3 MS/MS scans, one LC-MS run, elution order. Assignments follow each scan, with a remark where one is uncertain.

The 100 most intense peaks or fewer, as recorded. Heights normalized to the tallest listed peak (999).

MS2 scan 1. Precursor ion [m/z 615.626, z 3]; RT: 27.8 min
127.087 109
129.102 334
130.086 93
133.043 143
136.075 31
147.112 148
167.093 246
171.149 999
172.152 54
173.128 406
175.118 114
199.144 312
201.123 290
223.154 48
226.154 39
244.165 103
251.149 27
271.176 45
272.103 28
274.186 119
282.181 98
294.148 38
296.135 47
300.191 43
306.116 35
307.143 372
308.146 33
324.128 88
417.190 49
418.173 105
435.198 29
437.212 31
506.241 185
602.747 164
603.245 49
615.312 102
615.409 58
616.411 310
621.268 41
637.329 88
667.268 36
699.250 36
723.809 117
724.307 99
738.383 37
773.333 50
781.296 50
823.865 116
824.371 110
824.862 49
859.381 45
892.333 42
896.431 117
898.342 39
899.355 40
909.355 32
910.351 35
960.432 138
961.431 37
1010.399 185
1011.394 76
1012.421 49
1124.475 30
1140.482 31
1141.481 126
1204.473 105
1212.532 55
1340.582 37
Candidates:
1. VVTVIEH[+57.0215]TQC[+57.0215]DAQC[+57.0215]K, strong
Chemical formula: C75H125N23O27S2 | Order taken from the database: none
Peak labels:
171.149	a2
173.128	int VT-CO
307.143	y2
129.102	y1-H2O
199.144	b2
201.123	int VT
1010.399	y8
506.241	y4
602.747	y9^2
147.112	y1
133.043	immonium C(cam)
723.809	y11^2
823.865	y13^2
824.371	y13^2 isotope
418.173	y3-NH3
1204.473	y9
724.307	y11^2 isotope
282.181	b3-H2O
130.086	y1-NH3
324.128	int EH[+57.0215]
1011.394	y8 isotope
172.152	a2 isotope
781.296	y6
773.333	y12^2
603.245	y9^2 isotope
417.190	y3-H2O
296.135	int H[+57.0215]T
300.191	b3
892.333	y7-NH3
621.268	y5
667.268	y10^2
910.351	y7 isotope
308.146	y2 isotope
909.355	y7
437.212	int IEH[+57.0215]
435.198	y3

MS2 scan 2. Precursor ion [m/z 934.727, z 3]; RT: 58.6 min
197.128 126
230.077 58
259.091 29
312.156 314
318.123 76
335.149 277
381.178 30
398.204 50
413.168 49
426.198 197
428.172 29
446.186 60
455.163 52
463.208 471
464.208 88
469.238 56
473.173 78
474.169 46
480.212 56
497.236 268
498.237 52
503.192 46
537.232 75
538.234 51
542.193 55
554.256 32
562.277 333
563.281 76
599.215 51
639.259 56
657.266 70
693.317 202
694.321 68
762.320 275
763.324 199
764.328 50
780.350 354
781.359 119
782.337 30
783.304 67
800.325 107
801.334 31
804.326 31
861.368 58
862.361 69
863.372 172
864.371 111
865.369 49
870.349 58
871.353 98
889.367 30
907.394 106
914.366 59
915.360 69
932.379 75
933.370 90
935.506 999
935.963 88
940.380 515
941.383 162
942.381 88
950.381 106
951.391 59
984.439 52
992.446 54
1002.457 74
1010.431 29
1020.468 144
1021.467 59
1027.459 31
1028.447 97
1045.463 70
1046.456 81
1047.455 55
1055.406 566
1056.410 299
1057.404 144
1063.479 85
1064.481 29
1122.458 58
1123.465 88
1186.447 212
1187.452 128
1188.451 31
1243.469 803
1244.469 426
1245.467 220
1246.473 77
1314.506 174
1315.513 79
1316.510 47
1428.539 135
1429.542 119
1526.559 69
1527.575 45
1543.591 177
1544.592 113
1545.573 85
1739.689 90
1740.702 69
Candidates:
1. TTC[+57.0215]GTK[+43.0058]EEIPVDNAGMDC[+57.0215]SMVQC[+57.0215]R, strong
Chemical formula: C108H180N34O43S5 | Order taken from the database: T1-E8, P10-V11, C23-R24
Peak labels:
1243.469	y10
1055.406	y8
940.380	y7
463.208	y3
1244.469	y10 isotope
780.350	y6
562.277	y4
312.156	int PVD
1056.410	y8 isotope
335.149	y2
497.236	int PVDNA
1245.467	y10 2nd isotope
1186.447	y9
693.317	y5
426.198	int PVDN
1543.591	y13
1314.506	y11
941.383	y7 isotope
1057.404	y8 2nd isotope
1428.539	y12
1187.452	y9 isotope
197.128	int PV
1429.542	y12 isotope
781.359	y6 isotope
1544.592	y13 isotope
950.381	b8
1739.689	y15
464.208	y3 isotope
942.381	y7 2nd isotope
1063.479	b9
1046.456	b9-NH3
1315.513	y11 isotope
1246.473	y10 3rd isotope
318.123	y2-NH3
563.281	y4 isotope
932.379	b8-H2O
1045.463	b9-H2O
1740.702	y15 isotope
1526.559	y13-NH3
694.321	y5 isotope
446.186	y3-NH3
951.391	b8 isotope
870.349	y15^2
230.077	int DN
1047.455	b9-NH3 isotope
498.237	int PVDNA isotope
1316.510	y11 2nd isotope
503.192	b5-H2O
1527.575	y13-NH3 isotope
554.256	int PVDNAG
804.326	b7-NH3
1188.451	y9 2nd isotope
1064.481	b9 isotope
259.091	int EE

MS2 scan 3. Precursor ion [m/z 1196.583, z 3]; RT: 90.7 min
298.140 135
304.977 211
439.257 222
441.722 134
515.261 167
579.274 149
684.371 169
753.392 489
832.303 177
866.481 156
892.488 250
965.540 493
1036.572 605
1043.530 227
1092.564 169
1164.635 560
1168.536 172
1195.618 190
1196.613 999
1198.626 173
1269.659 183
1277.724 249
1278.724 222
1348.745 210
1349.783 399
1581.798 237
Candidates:
1. EKMTQIMFETFNC[+57.0215]PAM[+15.9949]YVAIQAVLSLYASGR isolated at M+2, very weak
2. EKMTQIM[+15.9949]FETFNC[+57.0215]PAMYVAIQAVLSLYASGR isolated at M+2, very weak
3. EKM[+15.9949]TQIMFETFNC[+57.0215]PAMYVAIQAVLSLYASGR isolated at M+2, very weak
The fragments leave the site open.
Peak labels for the leading candidate:
1036.572	y10
1164.635	y11
965.540	y9
753.392	y7
1277.724	y12
1043.530	y19^2
1278.724	y12 isotope
1348.745	y13
866.481	y8

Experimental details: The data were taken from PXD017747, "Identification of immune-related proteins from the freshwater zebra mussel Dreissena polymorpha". This one is from Dreissena polymorpha. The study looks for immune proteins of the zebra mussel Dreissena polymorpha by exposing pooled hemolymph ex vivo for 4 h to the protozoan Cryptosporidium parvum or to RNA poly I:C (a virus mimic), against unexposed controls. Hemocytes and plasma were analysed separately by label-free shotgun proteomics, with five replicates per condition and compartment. Digest: trypsin. The peptides were measured on Q Exactive HF.